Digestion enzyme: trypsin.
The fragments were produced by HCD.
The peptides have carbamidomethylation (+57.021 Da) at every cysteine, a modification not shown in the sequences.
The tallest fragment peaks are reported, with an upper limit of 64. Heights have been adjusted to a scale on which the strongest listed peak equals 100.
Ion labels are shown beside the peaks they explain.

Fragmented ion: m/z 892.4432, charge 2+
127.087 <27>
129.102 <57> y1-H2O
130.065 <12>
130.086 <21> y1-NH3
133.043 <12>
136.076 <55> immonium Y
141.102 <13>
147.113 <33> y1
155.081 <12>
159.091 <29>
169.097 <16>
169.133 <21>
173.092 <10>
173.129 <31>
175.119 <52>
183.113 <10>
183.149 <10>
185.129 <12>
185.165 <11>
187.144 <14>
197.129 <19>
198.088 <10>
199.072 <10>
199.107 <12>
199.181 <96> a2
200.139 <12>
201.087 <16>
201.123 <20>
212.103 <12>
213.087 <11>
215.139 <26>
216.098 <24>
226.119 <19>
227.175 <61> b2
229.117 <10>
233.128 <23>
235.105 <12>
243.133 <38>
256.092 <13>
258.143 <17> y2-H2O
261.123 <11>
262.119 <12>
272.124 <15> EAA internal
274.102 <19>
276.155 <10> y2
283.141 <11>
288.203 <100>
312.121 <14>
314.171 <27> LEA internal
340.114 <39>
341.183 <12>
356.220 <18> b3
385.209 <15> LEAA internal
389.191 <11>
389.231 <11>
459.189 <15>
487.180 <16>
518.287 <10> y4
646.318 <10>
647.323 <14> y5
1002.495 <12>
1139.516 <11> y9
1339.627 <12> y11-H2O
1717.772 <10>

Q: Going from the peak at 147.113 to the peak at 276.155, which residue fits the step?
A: The distance between the peaks is 129.042, which fits the residue mass of glutamate (E), 129.043.

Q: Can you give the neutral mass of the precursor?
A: Result 1782.872 Da; calc: (m/z − 1.00728) × 2.

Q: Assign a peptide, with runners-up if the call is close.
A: ILEAAFNTNYEEIEK, 0.99